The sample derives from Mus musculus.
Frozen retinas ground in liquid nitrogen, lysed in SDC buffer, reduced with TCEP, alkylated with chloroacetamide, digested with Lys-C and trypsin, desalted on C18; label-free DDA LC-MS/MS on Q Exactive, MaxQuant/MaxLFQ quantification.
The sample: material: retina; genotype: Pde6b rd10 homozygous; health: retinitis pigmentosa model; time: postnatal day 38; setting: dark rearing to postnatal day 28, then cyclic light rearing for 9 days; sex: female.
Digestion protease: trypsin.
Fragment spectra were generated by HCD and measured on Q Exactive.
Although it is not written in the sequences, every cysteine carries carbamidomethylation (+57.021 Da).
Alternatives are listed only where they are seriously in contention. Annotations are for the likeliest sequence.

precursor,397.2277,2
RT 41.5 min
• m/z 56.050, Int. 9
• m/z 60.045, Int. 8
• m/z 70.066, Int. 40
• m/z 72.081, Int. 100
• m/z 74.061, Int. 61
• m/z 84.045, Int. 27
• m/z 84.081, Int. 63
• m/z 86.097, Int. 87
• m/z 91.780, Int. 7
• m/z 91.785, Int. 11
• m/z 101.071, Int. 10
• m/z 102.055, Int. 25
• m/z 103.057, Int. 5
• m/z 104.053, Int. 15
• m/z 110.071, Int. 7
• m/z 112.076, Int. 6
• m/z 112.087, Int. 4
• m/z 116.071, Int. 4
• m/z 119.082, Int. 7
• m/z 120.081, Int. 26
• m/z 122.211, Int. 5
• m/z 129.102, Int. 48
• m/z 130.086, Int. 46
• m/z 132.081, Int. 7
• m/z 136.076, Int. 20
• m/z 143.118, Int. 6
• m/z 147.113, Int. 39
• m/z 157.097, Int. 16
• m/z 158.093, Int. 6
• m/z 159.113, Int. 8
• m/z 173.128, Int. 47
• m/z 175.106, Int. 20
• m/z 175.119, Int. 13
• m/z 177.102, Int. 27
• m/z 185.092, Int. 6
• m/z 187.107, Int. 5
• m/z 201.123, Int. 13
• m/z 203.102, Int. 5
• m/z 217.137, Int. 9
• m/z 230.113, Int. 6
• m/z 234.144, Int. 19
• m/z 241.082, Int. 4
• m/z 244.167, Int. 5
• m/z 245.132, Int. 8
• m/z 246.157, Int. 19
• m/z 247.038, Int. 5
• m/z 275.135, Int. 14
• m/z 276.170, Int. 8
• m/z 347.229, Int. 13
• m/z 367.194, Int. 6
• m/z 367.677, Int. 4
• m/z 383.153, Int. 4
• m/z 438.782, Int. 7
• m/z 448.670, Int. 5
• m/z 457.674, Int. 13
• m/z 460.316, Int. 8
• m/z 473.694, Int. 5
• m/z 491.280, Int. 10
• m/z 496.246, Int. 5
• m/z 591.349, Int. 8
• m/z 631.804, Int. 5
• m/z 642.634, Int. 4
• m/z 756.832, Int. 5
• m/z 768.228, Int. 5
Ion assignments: y_1 +K at 147.113 | y_2 +S at 234.144 | y_3 +L at 347.229 | y_4 +L at 460.316 | y_5 +M at 591.349 | b_2 +TT at 203.102 | y_1-H2O at 129.102 | y_1-NH3 at 130.086 | b_2-H2O at 185.092 | a_1 at 74.061 | a_2 at 175.106 | Imm-S at 60.045 | Imm-K-NH3 at 84.081 | Imm-L/I at 86.097 | Imm-M at 104.053
Peptide: TTMLLSK
Reliability: 0.99
PTMs: none | Calculated monoisotopic mass: 792.4415 Da | Precursor mass error: -0.9 ppm | Bonds covered: 5 of 6 | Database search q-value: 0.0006 | Source protein: Dynactin subunit 3 (Dctn3, Q9Z0Y1) | Residues the ladder does not order: none